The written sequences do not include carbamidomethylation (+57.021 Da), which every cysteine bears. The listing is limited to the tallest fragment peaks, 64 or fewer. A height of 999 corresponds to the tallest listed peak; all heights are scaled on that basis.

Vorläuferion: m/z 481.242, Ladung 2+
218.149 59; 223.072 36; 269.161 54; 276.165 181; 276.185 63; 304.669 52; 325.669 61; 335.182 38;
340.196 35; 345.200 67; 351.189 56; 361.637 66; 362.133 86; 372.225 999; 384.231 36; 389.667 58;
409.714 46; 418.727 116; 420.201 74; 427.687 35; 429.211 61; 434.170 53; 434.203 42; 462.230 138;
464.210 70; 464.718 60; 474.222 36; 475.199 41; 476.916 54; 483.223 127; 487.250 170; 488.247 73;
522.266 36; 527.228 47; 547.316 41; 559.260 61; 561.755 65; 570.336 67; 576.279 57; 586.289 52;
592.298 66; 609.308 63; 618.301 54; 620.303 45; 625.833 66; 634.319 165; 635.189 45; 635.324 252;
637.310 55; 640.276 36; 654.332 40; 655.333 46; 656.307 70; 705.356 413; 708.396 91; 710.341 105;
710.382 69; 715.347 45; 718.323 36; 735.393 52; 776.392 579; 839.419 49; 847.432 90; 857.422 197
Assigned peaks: [(218.149, "y2"), (372.225, "y4"), (487.250, "y5"), (634.319, "y6"), (705.356, "y7"), (776.392, "y8"), (847.432, "y9")]
Hits:
* NAAAFDPGAK, 0.99
PTMs: none
Monoisotopic mass: 960.4665 Da
Matched intensity: 39%
Source protein: Cyclic beta 1-2 glucan synthetase (BruAb1_0108, Q57FR0)
Taxon: Brucella abortus
Residues the ladder does not order: P7-G8, A9-K10

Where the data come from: Sample organism: Brucella abortus. Sample conditions: material: cell lysate; extract: Strep-tag affinity pull-down of MpcA (MagStrep XT beads). The protease here was trypsin. The spectra were recorded on timsTOF Pro.